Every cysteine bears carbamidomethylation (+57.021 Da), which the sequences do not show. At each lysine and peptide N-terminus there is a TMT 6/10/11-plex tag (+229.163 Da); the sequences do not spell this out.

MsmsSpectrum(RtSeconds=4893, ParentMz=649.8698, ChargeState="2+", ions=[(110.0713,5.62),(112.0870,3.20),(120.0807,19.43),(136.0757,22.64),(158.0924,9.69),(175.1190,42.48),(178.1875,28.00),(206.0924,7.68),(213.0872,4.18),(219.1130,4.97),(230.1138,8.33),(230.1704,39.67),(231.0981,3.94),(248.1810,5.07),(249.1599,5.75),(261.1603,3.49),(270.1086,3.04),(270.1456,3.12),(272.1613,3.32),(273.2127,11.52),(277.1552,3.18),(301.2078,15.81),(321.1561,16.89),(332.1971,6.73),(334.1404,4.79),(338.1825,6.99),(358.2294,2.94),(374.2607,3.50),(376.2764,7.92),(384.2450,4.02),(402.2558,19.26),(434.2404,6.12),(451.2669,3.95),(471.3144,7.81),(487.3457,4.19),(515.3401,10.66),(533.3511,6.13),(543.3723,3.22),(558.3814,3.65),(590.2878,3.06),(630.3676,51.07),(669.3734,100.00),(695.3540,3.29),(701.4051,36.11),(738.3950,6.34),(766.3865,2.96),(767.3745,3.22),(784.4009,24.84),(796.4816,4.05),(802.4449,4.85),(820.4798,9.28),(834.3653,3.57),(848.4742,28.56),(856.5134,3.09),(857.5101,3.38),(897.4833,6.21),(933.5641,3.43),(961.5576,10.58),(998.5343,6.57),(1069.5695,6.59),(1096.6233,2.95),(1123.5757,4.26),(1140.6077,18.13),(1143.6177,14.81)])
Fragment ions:
* 175.1190 = y1
* 338.1825 = y2
* 451.2669 = y3
* 669.3734 = y5
* 784.4009 = y6
* 897.4833 = y7
* 998.5343 = y8
* 301.2078 = b1
* 402.2558 = b2
* 515.3401 = b3
* 630.3676 = b4
* 701.4051 = b5
* 848.4742 = b6
* 961.5576 = b7
* 158.0924 = y1-NH3
* 321.1561 = y2-NH3
* 434.2404 = y3-NH3
* 767.3745 = y6-NH3
* 384.2450 = b2-H2O
* 273.2127 = a1
* 374.2607 = a2
* 487.3457 = a3
* 820.4798 = a6
* 933.5641 = a7
* 219.1130 = int(AF)
* 249.1599 = int(LY-CO)
* 261.1603 = int(FL)
* 277.1552 = int(LY)
* 332.1971 = int(AFL)
* 334.1404 = int(N(+0.98)AF)
* 112.0870 = R-NH3 immonium
* 120.0807 = F immonium
* 136.0757 = Y immonium
* 230.1704 = cleaved tag
Top hit: ATLN(+0.98)AFLYR 99%
Chemical formula: C58[13C]4H96N13[15N]O16
Monoisotopic mass: 1297.7233 Da
Precursor error: +1.3 ppm
Intensity explained: 75%
Bond coverage: 8 of 8
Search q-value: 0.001

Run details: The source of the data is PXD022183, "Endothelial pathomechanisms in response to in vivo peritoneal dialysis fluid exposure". Origin (species): Homo sapiens. For digestion, trypsin was used. The instrument in this experiment was Q Exactive; ions were fragmented by HCD.